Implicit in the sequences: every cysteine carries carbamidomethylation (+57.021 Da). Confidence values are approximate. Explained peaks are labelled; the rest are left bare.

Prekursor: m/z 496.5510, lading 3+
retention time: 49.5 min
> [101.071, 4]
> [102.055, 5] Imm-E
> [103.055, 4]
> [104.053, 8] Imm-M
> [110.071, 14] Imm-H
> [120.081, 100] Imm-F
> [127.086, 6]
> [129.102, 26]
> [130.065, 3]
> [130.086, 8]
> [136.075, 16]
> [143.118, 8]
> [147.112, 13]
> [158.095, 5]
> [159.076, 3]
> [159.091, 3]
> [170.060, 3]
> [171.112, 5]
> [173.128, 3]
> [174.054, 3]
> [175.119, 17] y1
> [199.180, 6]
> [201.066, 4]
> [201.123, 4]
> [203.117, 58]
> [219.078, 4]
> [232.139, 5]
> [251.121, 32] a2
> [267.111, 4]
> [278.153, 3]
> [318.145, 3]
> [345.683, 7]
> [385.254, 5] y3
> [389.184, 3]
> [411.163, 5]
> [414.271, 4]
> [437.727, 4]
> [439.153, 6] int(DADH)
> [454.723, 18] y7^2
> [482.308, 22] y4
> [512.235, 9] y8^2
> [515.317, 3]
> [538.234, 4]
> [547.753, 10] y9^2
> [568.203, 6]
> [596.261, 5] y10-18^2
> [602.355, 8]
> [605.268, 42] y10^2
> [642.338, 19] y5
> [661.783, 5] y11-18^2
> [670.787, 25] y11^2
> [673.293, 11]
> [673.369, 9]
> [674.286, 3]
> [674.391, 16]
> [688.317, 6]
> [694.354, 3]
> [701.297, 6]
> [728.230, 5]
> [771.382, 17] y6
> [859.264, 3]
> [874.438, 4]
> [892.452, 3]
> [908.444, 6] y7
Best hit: FMDADHECPPIR
Reliability: 99%
Could also be: none found
Chemical formula: C63H94N18O20S2; Cleavages seen: 10 of 11; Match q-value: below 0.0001; Organism: Marchantia polymorpha; Residues whose order the peaks leave open: P10-I11

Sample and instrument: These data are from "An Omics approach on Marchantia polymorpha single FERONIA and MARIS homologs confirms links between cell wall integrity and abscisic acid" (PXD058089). Organism(s): Marchantia polymorpha. Sample conditions: run type: fraction series; material: thallus with rhizoids; pooled conditions: Tak-1, Tak-2, Mpfer-1, Mpmri-1; extract: strong cation exchange fractionation; fraction: SCX fraction 8. Cleavage enzyme: trypsin. The mass spectrometer used was Q Exactive Plus, with HCD as the fragmentation method.